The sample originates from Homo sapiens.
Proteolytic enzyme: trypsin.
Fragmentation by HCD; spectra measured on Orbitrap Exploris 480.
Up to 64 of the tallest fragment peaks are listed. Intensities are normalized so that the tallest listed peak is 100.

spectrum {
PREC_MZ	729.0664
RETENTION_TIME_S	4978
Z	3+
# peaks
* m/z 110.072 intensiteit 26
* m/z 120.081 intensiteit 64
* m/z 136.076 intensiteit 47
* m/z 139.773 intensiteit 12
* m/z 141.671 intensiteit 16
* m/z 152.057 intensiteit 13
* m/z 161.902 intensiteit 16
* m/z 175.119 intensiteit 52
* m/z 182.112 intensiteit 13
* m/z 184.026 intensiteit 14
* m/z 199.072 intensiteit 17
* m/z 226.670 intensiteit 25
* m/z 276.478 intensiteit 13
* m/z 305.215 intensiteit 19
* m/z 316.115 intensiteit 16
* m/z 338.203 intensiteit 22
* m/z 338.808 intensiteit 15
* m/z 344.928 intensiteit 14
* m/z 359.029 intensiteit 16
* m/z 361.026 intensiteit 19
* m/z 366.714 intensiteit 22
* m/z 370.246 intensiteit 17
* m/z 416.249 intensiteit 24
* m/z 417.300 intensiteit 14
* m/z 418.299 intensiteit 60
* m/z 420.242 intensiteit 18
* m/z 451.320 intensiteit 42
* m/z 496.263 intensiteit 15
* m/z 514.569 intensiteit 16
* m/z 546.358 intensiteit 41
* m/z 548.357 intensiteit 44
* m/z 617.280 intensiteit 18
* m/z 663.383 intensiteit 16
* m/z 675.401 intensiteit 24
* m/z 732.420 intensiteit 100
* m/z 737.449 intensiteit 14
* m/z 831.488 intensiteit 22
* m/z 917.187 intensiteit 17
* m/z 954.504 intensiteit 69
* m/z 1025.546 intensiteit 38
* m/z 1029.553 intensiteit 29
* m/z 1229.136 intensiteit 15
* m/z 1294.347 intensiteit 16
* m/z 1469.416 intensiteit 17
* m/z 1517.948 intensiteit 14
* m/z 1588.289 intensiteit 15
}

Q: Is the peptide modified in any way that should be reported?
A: Reportable modification: yes; a TMTpro tag on the N-terminus.

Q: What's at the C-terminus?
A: R, that is, arginine.

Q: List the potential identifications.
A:
- (tmtpro)-IQEGVESLAGYADIFLR, probability 0.99

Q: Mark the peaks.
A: 120.081 = imm. F | 136.076 = imm. Y | 175.119 = y1 | 305.215 = whole tag | 418.299 = b1 | 546.358 = b2 | 548.357 = y4 | 663.383 = y5 | 675.401 = b3 | 732.420 = b4 | 831.488 = b5 | 954.504 = y8 | 1025.546 = y9 | 1029.553 = b7-H2O

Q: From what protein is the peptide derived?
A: Propionyl-CoA carboxylase beta chain, mitochondrial (PCCB, P05166), residues 166 to 182.